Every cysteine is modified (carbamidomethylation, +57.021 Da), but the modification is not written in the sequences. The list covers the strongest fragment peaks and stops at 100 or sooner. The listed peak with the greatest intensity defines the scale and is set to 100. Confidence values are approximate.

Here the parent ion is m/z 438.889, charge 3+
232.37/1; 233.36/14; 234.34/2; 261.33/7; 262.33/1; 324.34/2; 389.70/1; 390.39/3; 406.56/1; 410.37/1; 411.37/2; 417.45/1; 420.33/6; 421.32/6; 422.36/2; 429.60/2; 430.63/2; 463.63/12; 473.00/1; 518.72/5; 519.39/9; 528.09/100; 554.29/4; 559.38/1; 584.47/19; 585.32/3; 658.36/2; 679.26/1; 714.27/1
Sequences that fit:
#1 FLEFVTDCRK [very high, 99%]
PTMs: only the fixed ones
Formula: C59H91N15O17S
Calculated mass: 1313.6438 Da
Share of listed intensity explained: 77%
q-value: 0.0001
Marked peaks:
- 233.36: a2
- 261.33: b2
- 390.39: b3
- 463.63: y7 2+ or y3
- 519.39: b4-H2O or y8-NH3 2+
- 528.09: y8 2+
- 584.47: y9 2+

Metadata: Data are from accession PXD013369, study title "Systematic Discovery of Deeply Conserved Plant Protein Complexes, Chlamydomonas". Sample organism: Chlamydomonas reinhardtii. Conditions of this sample: run type: fraction series; material: whole cells; fraction: 50. Enzymatic digestion was performed using trypsin. The data were collected using CID fragmentation. Low-resolution MS/MS; allow 0.5 m/z on fragment masses.